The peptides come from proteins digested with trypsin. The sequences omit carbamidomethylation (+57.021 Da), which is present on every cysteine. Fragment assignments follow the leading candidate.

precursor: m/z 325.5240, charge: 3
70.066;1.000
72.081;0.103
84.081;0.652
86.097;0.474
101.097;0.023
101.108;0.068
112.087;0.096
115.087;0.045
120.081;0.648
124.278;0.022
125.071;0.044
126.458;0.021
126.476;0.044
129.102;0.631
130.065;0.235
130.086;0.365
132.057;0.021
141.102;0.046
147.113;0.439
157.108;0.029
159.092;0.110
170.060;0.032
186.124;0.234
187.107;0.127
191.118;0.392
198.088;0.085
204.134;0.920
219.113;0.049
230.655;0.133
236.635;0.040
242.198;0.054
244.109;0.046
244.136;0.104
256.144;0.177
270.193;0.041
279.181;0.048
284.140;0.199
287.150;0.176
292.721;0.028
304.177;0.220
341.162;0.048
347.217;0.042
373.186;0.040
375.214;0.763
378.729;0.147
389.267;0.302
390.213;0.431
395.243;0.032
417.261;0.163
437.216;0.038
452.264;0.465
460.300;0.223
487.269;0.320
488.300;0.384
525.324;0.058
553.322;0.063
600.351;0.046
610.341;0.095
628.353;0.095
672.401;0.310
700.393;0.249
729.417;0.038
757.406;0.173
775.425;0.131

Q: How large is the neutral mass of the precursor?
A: 973.550 Da. Working: subtract the proton mass 1.00728 from the m/z, then multiply by 3.

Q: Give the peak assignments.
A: 70.066 (Imm-P) | 84.081 (Imm-K-NH3) | 86.097 (Imm-L/I) | 101.108 (Imm-K) | 112.087 (Imm-R-NH3) | 120.081 (Imm-F) | 129.102 (y1-H2O) | 130.086 (y1-NH3) | 147.113 (y1) | 159.092 (Imm-W) | 186.124 (y2-H2O) | 187.107 (y2-NH3) | 191.118 (a2) | 204.134 (y2) | 219.113 (b2) | 242.198 (internal-RL-CO) | 244.109 (internal-WG) | 244.136 (y4++) | 256.144 (internal-PW-CO) | 270.193 (internal-RL) | 284.140 (internal-PW) | 304.177 (internal-FR) | 341.162 (internal-PWG) | 347.217 (a3) | 373.186 (y3-NH3) | 375.214 (b3) | 378.729 (y6++) | 390.213 (y3) | 417.261 (internal-FRL) | 452.264 (y7++) | 460.300 (a4) | 487.269 (y4) | 488.300 (b4) | 553.322 (internal-RLPW) | 600.351 (y5)

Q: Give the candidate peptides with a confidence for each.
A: AFRLPWGK, 0.99

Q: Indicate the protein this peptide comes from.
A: Cut9 interacting protein Scn1 (SMACR_01680, A0A8S8ZYQ2), residues 183 to 190.